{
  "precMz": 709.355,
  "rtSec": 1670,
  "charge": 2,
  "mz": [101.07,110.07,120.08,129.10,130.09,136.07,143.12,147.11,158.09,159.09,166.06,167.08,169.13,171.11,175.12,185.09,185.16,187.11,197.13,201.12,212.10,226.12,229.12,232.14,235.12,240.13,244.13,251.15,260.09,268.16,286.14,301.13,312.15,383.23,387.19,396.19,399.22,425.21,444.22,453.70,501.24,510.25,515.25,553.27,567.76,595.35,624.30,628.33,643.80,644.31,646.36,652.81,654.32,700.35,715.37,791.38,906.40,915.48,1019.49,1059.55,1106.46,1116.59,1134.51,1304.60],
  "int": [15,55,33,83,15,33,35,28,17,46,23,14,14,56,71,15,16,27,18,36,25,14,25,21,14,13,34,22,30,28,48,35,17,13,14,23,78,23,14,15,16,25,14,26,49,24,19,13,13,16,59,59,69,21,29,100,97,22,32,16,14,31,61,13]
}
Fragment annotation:
| m/z | ion |
|---|---|
| 175.12 | y1 |
| 425.21 | y3 |
| 553.27 | y4 |
| 654.32 | y5 |
| 791.38 | y6 |
| 396.19 | y6 2+ |
| 906.40 | y7 |
| 453.70 | y7 2+ |
| 1019.49 | y8 |
| 510.25 | y8 2+ |
| 1134.51 | y9 |
| 567.76 | y9 2+ |
| 624.30 | y10 2+ |
| 1304.60 | y11 |
| 652.81 | y11 2+ |
| 171.11 | b2 |
| 399.22 | b4 |
| 158.09 | y1-NH3 |
| 387.19 | y6-H2O 2+ |
| 501.24 | y8-H2O 2+ |
| 643.80 | y11-H2O 2+ |
| 644.31 | y11-NH3 2+ |
| 143.12 | a2 |
| 700.35 | parent-H2O 2+ |
| 201.12 | internal-ID-CO |
| 229.12 | internal-ID |
| 286.14 | internal-GID |
| 101.07 | immonium Q |
| 110.07 | immonium H |
| 136.07 | immonium Y |
Putative peptide: IGIDIDHTQSYR
Reliability: 0.99
Not ruled out: none close
Modifications: none
Monoisotopic mass: 1416.6997 Da
Bonds covered: 10 of 11
Protein match: Msx2-interacting protein (SPEN, Q96T58)
Precursor neutral mass: 1416.695 Da

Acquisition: This sample is of Homo sapiens origin. Sample conditions: run type: fraction series; strain: HCCLM3; material: cells; health: hepatocellular carcinoma; method: Q Exactive, data-dependent LC-MS/MS. The spectra were recorded with HCD fragmentation.